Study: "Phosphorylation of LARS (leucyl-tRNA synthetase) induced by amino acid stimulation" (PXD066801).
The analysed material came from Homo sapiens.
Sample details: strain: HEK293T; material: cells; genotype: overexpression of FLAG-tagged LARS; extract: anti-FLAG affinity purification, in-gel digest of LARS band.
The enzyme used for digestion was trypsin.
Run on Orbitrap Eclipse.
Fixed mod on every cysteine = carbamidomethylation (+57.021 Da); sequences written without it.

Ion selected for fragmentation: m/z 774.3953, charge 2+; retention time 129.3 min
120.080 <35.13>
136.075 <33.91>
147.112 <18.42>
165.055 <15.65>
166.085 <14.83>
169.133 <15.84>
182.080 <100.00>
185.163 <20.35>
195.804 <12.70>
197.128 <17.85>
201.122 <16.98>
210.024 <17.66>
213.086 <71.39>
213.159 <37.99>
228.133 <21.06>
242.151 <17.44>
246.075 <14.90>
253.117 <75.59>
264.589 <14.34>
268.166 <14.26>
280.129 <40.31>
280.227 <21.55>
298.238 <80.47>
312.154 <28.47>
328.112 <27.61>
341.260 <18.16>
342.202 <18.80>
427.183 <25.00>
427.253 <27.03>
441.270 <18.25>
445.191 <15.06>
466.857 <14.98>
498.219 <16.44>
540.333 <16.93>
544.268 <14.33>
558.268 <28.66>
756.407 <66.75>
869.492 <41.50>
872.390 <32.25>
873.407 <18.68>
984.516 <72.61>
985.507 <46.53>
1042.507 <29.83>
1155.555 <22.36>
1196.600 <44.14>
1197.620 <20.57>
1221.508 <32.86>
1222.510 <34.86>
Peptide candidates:
1. LVVDLTDIDPDVAY (high)
Modified residues: none
Calculated mass: 1546.7767 Da
Error: -0.4 ppm
Matched intensity: 43%
Bonds covered: 9 of 13
Neutral mass: 1546.776 Da
Order not fixed by the main ion series: L1-V2, V3-D4, T6-D7, P10-D11
Annotation: 136.08 -> imm(Y), 182.08 -> y1, 185.16 -> a2, 213.16 -> b2, 253.12 -> y2, 312.15 -> int PDV, 328.11 -> int DPD, 427.18 -> int DPDV, 427.25 -> b4, 445.19 -> int DLTD, 540.33 -> b5, 756.41 -> b7, 869.49 -> b8, 984.52 -> b9, 1196.60 -> b11